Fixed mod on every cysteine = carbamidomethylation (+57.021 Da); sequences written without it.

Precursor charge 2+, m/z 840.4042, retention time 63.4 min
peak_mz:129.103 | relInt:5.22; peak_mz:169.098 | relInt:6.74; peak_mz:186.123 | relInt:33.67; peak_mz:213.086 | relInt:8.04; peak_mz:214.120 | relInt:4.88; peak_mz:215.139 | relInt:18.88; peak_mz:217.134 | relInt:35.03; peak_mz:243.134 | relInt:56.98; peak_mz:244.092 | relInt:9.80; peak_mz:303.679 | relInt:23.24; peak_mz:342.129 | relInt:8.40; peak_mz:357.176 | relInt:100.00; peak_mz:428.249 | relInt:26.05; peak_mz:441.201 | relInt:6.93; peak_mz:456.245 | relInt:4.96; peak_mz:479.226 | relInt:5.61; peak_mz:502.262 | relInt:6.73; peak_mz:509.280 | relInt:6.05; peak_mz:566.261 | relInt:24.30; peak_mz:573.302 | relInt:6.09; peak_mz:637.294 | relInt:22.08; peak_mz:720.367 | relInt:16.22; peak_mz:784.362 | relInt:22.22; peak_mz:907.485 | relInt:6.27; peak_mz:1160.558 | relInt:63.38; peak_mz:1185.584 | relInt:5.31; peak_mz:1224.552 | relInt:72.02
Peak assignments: y(5) = 479.226, y(6) = 566.261, y(7) = 637.294, y(8) = 784.362, y(12) = 1224.552, b(2) = 243.134, b(3) = 357.176, b(4) = 456.245, y(1)-H2O = 129.103, y(2)-H2O = 186.123, y(6)-CH4SO = 502.262, y(8)-CH4SO = 720.367, y(12)-CH4SO = 1160.558, a(2) = 215.139, a(4) = 428.249, int. PD = 213.086, int. NV = 214.120, int. EN = 244.092, int. PDE = 342.129
Candidate: LENVPDEVFASGAM(+15.99)GK [90%]
Monoisotopic mass: 1678.7872 Da
Error: +3.9 ppm
Explained intensity: 84%
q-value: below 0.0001
Measured neutral mass: 1678.794 Da

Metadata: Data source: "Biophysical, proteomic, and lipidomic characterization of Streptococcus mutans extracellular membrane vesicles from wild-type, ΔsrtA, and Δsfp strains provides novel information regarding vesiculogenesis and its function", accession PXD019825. This one is from Streptococcus mutans serotype C. The sample: material: cytoplasmic membrane; medium: Terleckyj defined medium; genotype: wild type. Cleavage enzyme: trypsin. Data were collected on Q Exactive HF.